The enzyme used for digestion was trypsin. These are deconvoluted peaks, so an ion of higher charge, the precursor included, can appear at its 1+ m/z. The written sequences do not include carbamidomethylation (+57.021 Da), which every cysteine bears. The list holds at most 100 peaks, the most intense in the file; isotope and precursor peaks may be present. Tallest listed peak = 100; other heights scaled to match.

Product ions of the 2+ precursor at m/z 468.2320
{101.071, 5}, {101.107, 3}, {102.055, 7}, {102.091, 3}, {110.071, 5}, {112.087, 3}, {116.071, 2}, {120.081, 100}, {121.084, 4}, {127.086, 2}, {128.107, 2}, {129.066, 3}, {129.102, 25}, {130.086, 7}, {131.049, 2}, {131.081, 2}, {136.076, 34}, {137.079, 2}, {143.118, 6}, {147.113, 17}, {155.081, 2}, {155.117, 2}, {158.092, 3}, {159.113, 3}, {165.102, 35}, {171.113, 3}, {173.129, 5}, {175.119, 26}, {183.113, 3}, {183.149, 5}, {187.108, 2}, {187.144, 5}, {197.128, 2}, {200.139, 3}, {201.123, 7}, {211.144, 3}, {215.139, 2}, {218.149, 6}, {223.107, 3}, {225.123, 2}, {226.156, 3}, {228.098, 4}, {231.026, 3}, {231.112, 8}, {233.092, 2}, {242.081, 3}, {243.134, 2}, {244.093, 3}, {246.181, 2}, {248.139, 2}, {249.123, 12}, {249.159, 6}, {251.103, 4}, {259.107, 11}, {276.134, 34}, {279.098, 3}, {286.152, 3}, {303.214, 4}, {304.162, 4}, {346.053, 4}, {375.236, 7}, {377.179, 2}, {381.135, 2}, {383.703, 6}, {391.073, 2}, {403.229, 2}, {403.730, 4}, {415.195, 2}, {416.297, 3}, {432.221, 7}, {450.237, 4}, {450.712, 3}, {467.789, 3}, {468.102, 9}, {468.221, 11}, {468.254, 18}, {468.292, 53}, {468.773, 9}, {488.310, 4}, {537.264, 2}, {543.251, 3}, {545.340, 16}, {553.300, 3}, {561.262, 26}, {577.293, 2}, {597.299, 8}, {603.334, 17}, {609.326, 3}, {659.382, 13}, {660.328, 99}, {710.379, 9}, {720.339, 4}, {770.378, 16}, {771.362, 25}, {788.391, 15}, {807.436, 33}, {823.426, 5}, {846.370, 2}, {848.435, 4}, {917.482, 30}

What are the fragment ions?
175.119 (y1 +R), 304.162 (y2 +E), 432.221 (y3 +Q), 561.262 (y4 +E), 660.328 (y5 +V), 788.391 (y6 +Q), 276.134 (b2 +FQ), 158.092 (y1-NH3), 286.152 (y2-H2O), 415.195 (y3-NH3), 543.251 (y4-H2O), 770.378 (y6-H2O), 771.362 (y6-NH3), 259.107 (b2-NH3), 248.139 (a2), 101.071 (immonium Q), 102.055 (immonium E), 112.087 (immonium R-NH3), 120.081 (immonium F), 121.084 (immonium F isotope)

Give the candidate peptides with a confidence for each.
#1 FQVEQER 99%

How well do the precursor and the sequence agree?
The calculated value is m/z 468.2327, and the resulting error is -1.5 ppm.

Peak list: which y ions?
y1, y2, y3, y4, y5 and y6.